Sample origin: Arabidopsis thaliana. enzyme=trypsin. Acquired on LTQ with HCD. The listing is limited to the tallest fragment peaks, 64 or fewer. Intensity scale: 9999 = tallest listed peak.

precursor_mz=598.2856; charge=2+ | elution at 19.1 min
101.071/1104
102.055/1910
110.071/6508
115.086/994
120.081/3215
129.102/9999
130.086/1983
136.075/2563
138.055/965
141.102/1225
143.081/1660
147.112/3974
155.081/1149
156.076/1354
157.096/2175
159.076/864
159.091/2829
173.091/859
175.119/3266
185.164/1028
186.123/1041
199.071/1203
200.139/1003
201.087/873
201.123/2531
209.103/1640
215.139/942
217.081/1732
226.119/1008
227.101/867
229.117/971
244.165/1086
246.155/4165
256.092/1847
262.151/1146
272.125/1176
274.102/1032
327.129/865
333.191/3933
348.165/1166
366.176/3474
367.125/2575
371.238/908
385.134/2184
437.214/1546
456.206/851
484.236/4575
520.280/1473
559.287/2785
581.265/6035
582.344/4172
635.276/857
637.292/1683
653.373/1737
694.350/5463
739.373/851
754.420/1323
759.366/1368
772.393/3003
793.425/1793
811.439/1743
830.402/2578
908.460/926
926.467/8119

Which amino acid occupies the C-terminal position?
K = lysine.

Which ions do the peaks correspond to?
147.112 y1 +K, 333.191 y2 +W, 559.287 y4 +PE, 759.366 y6 +AE, 830.402 y7 +A, 484.236 y8^2 +H, 229.117 b2 +DI, 366.176 b3 +H, 437.214 b4 +A, 637.292 b6 +AE, 129.102 y1-18, 130.086 y1-17, 348.165 b3-18, 201.123 a2, 272.125 internal-AAE, 102.055 imm(E), 110.071 imm(H), 159.091 imm(W)

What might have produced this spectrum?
{"DIHAAEPEWK": "good, 90%"}

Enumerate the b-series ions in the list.
b2, b3, b4 and b6.

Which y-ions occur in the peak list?
y1, y2, y4, y6, y7 and y8.

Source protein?
Bifunctional UDP-glucose 4-epimerase and UDP-xylose 4-epimerase 3 (UGE3, Q8LDN8), residues 171 to 180.

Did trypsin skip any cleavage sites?
No.